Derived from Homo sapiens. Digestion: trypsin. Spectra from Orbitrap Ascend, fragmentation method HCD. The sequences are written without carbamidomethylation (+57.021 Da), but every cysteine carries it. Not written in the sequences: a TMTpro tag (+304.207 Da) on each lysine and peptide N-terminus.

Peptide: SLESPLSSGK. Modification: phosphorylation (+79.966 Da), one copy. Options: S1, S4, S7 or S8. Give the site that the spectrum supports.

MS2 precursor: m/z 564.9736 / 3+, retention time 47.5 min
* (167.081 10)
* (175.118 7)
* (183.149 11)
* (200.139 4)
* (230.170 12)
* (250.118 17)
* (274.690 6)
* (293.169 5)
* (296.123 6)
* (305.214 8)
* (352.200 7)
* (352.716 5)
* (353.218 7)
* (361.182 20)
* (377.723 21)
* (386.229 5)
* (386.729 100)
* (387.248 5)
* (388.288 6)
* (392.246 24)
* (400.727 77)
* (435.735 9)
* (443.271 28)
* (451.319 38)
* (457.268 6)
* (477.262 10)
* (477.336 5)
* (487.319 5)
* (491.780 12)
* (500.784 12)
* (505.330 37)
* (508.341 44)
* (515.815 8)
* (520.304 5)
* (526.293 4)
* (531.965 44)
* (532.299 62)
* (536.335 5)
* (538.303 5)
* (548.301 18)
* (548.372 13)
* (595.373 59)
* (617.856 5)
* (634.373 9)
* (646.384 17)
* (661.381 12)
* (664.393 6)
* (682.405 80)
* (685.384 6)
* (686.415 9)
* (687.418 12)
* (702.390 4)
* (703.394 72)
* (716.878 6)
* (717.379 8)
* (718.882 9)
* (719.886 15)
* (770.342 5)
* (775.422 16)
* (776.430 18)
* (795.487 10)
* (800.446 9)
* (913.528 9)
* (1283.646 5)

The site is S4: SLES(+79.97)PLSSGK. The modification must be on S4, not on S1, to fit b1 at 392.246, b2 at 505.330 and b3 at 634.373. The ion evidence from y4 at 682.405 and y5 at 795.487 matches a modified S4 and not a modification on S7. ion(s): y3 at 595.373, y4 at 682.405 and y5 at 795.487 | fits: S4 | does not fit: S8.

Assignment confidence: 99%
Assigned peaks: y4 682.405 | b4-H3PO4 703.394 | y3 595.373 | y2 508.341 | y1 451.319 | b2 505.330 | b1 392.246 | y5 795.487 | b5-H3PO4 800.446 | b3 634.373 | b6-H3PO4 913.528 | intact tag 305.214 | y4-H2O 664.393 | b2-H2O 487.319 | y9-H2O 1283.646 | a2 477.336